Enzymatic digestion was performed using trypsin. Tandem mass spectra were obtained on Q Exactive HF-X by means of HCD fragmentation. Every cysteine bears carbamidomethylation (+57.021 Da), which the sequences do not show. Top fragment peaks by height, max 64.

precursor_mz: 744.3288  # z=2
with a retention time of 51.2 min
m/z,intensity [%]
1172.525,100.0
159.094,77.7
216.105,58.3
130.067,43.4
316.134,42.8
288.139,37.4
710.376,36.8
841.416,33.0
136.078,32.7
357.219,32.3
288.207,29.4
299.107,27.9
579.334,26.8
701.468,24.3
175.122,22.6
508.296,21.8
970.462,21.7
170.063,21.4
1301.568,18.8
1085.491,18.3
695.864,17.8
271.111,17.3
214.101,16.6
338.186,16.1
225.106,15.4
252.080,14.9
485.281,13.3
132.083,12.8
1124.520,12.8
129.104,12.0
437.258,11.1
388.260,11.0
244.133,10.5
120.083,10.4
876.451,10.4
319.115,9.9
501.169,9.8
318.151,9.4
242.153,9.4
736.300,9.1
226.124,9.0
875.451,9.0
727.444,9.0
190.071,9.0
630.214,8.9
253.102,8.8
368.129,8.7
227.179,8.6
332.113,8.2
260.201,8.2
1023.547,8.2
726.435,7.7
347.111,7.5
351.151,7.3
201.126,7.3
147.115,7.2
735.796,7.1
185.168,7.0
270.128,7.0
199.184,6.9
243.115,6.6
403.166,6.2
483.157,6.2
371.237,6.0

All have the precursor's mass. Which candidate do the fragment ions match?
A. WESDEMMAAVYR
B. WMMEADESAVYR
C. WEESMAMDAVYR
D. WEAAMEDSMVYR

A
b and y ions matched to peaks: 13 for A, 5 for B, 7 for C and 6 for D.

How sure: very strong, 99%
Annotation: Imm-Y (136.08); Imm-W (159.09); y1 (175.12); int. AAV (242.15); a2 (288.14); b2 (316.13); int. ESD (332.11); y2 (338.19); b3 (403.17); y3 (437.26); y4 (508.30); y5 (579.33); y6 (710.38); y7 (841.42); y8 (970.46); y9 (1085.49); y10 (1172.53); y11 (1301.57)